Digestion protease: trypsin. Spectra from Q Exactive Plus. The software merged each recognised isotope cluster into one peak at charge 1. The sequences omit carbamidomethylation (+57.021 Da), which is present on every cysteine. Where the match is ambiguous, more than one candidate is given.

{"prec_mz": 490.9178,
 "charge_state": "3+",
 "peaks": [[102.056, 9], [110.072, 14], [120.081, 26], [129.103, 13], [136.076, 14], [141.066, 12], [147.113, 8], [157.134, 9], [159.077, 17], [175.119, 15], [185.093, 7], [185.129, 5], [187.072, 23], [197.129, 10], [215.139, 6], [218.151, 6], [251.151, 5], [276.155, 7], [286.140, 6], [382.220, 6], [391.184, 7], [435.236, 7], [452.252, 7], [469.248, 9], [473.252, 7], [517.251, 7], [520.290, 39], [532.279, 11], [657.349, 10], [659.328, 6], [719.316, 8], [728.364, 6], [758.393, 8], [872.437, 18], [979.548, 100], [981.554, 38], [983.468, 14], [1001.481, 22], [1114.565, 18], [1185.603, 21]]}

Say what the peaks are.
y1+ at 175.119, y4+ at 520.290, y5+ at 657.349, y6+ at 758.393, y7+ at 872.437, y8+ at 1001.481, y9+ at 1114.565, y10+ at 1185.603, b2+ at 187.072, b3+ at 286.140, y8-H2O+ at 983.468, b5-H2O+ at 452.252, a2+ at 159.077, internal AL-CO at 157.134, internal AL at 185.129, E immonium at 102.056, H immonium at 110.072, F immonium at 120.081

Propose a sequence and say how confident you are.
GEVALENTHPFTR (near certain)

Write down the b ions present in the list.
b2 and b3.